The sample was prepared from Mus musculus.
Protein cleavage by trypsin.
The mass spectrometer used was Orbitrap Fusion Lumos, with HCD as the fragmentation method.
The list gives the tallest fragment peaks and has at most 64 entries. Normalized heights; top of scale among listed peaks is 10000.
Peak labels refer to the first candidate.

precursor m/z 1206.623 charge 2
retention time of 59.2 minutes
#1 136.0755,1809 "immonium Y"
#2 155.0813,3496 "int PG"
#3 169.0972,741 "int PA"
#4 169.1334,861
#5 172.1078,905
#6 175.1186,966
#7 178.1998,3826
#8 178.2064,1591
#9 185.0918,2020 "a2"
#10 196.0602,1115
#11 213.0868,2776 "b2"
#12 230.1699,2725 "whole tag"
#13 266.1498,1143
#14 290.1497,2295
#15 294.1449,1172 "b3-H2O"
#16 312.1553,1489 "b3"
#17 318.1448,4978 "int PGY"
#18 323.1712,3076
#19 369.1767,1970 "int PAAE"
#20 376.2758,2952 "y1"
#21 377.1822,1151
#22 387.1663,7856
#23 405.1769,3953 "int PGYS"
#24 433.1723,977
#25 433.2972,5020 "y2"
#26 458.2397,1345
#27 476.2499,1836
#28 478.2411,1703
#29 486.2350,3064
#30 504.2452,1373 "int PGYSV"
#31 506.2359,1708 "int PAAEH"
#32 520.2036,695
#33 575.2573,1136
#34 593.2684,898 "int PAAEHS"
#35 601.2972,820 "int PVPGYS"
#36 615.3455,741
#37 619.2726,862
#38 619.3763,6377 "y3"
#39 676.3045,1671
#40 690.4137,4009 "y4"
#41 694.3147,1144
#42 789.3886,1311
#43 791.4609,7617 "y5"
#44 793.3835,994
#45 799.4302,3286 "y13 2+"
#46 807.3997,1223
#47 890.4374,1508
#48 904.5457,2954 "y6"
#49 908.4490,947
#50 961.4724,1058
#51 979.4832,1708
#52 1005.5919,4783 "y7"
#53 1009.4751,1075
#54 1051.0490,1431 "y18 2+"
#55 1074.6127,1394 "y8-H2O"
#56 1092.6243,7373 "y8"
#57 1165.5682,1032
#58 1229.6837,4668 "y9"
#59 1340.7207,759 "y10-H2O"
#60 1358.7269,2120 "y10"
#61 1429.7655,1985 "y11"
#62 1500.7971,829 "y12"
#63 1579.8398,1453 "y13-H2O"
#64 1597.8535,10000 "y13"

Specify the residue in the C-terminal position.
Lysine, K.

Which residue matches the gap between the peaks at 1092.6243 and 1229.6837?
That is a gap of 137.0594, so it matches histidine (H) (residue mass 137.0589).

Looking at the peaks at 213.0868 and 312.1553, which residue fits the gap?
The residue mass of valine (V) is 99.0684, which matches the gap of 99.0685.

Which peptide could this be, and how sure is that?
DPVPGYSVPAAEHSTITAWGK[TMT6plex]
Confidence in the match: firm

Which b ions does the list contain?
b2 and b3.

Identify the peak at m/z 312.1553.
m/z 312.1553 corresponds to b3, i.e. the first 3 residues (DPV), charge 1+.